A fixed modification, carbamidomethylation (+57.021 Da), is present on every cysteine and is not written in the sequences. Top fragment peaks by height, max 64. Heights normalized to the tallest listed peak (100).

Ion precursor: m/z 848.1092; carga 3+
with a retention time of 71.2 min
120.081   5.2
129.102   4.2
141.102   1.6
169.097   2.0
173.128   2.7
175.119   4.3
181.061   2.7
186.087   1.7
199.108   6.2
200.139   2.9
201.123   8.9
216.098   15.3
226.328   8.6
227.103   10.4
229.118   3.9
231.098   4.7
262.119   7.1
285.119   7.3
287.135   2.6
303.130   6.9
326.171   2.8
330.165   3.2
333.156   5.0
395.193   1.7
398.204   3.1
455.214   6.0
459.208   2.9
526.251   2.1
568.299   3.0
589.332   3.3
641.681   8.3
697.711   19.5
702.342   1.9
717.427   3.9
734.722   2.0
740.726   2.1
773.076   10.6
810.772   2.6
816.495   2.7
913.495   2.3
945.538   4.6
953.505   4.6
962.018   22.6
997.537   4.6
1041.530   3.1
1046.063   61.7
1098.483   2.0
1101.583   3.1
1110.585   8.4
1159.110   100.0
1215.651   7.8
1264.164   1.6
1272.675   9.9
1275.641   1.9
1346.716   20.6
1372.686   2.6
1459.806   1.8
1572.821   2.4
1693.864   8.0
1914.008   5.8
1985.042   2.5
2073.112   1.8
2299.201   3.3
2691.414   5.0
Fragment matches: 1346.716 [y13] | 201.123 [a2] | 1914.008 [y18] | 129.102 [y1-H2O] | 229.118 [b2] | 330.165 [b3] | 459.208 [b4] | 1985.042 [y19] | 1275.641 [b12-H2O] | 1459.806 [y14]
Assignment: EVTEVAPEVEIPSSAKEDLLTASK
Probability: 90%
Close rivals: none
Calculated mass: 2541.3061 Da
Share of listed intensity explained: 11%
Cleavages seen: 7 of 23
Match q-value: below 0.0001
Protein's organism: Rattus norvegicus
Likely co-fragmented peptide: SQSLTNAFNLPEPAPPRPSLSQDEVKAETIR (4+), giving 175.119 [y1] | 216.098 [b2] | 303.130 [b3] | 589.332 [y5] | 702.342 [b7] | 717.427 [y6] | 816.495 [y7] | 945.538 [y8] | 1572.821 [y14] | 2691.414 [y24]

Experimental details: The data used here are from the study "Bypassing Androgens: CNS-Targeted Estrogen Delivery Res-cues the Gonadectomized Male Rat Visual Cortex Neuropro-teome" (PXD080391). Sample source (organism): Rattus norvegicus. Protein cleavage by trypsin. The peptides were measured on Orbitrap Exploris 480.